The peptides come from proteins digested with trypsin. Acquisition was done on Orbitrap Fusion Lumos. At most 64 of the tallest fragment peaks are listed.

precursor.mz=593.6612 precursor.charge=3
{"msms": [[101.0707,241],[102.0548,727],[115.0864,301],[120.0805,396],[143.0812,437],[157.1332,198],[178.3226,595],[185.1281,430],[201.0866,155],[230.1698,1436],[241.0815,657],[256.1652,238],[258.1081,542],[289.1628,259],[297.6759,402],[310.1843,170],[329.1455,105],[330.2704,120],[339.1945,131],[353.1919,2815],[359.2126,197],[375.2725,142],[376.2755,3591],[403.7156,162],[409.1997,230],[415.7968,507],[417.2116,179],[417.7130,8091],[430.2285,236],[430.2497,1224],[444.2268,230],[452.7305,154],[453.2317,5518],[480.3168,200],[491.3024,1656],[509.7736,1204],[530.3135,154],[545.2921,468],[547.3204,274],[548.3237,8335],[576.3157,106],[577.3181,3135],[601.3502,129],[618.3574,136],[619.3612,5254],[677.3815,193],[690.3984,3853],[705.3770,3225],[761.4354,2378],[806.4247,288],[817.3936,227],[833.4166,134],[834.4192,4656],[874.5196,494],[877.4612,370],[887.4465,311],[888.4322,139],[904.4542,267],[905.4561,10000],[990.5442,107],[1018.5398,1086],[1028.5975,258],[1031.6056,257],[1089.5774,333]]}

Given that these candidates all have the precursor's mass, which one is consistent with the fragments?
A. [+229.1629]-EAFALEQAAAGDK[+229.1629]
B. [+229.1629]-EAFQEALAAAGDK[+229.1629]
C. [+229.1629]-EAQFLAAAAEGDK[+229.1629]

B fits best. Looking at matched b and y ions, we get 13 for A, 16 for B and 6 for C.

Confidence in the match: secure
Fragment ions:
  101.0707 imm. Q
  102.0548 imm. E
  115.0864 internal AA-CO
  120.0805 imm. F
  143.0812 internal AA
  157.1332 internal AL-CO
  185.1281 internal AL
  201.0866 internal EA
  230.1698 tag ion
  256.1652 internal ALA
  258.1081 internal QE
  310.1843 y4++
  329.1455 internal QEA
  359.2126 b1
  376.2755 y1
  430.2497 b2
  491.3024 y2
  530.3135 y3-H2O
  548.3237 y3
  577.3181 b3
  601.3502 y4-H2O
  619.3612 y4
  677.3815 a4
  690.3984 y5
  705.3770 b4
  761.4354 y6
  806.4247 a5
  817.3936 b5-NH3
  834.4192 b5
  874.5196 y7
  877.4612 a6
  887.4465 b6-H2O
  888.4322 b6-NH3
  905.4561 b6
  990.5442 a7
  1018.5398 b7
  1089.5774 b8